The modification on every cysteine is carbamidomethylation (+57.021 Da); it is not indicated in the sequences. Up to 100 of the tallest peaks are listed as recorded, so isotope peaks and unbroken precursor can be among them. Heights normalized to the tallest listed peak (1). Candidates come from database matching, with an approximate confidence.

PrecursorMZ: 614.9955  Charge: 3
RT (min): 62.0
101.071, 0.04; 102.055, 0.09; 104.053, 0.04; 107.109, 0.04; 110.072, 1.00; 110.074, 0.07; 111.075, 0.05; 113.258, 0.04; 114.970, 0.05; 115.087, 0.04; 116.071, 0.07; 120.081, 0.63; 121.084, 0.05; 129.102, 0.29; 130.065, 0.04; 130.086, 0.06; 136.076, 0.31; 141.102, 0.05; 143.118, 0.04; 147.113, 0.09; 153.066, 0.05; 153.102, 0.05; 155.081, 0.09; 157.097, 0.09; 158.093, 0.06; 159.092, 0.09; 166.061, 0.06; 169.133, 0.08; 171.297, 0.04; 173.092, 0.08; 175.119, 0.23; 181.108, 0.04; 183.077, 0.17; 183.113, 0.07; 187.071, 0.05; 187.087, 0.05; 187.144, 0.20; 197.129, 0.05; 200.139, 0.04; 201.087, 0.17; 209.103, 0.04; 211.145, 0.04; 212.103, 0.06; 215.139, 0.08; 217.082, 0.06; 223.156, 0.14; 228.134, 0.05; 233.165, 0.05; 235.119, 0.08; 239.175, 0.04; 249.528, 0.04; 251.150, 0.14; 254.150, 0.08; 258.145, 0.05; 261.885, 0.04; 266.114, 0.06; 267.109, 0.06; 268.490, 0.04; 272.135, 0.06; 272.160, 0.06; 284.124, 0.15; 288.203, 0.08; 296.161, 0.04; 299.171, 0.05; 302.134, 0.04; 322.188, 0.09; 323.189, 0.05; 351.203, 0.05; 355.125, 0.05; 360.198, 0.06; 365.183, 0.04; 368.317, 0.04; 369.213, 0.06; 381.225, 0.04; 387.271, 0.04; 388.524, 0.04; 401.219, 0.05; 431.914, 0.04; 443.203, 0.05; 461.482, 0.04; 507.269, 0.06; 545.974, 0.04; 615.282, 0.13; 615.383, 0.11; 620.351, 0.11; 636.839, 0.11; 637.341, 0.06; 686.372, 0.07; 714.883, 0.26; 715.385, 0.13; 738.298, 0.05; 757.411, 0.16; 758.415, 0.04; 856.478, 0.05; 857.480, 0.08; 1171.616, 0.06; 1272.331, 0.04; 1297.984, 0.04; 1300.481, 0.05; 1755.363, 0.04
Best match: EATIGVTDSLVHLFANR (0.99)
Modified residues: none | Elemental formula: C81H131N23O26 | Precursor error: +0.6 ppm | Intensity explained: 58% | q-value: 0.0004 | Taxon: Escherichia coli | Neutral mass: 1841.965 Da
Peak assignments: y1 = 175.119, y3 = 360.198, y4 = 507.269, y5 = 620.351, y6 = 757.411, y7 = 856.478, y10 = 1171.616, y11++ = 636.839, y12++ = 686.372, y13++ = 714.883, b2 = 201.087, b3 = 302.134, y1-NH3 = 158.093, y2-NH3 = 272.135, b2-H2O = 183.077, b3-H2O = 284.124, a1 = 102.055, a2 = 173.092, internal GV-CO = 129.102, internal GV = 157.097, internal TI-CO = 187.144, internal TI-H2O = 197.129, internal TI = 215.139, internal TD = 217.082, internal HL-CO = 223.156, internal HL = 251.150, internal TIG-H2O = 254.150, internal GVT = 258.145, internal TIG = 272.160, H immonium = 110.072, F immonium = 120.081, H immonium isotope = 111.075, F immonium isotope = 121.084, y11++ isotope = 637.341, y13++ isotope = 715.385, y6 isotope = 758.415

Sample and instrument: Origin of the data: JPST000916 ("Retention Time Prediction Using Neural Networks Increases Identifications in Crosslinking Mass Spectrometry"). Sample: Escherichia coli. E. coli K-12 lysate SEC-fractionated, crosslinked with DSS, pooled, reduced/alkylated, LysC/trypsin digested, SCX and hSAX fractionated; nano-RP C18 50 cm LC, Q Exactive HF (or Fusion Lumos), top10 stepped-HCD, precursors z=3-6. Recorded for this sample: strain: K-12 BW25113; material: cell lysate (soluble high molecular weight proteome); treatment: crosslinked with disuccinimidyl suberate; extract: SEC fractions pooled, SCX and hSAX fractionation; fraction: SCX 18, hSAX 10. The peptides come from proteins digested with trypsin.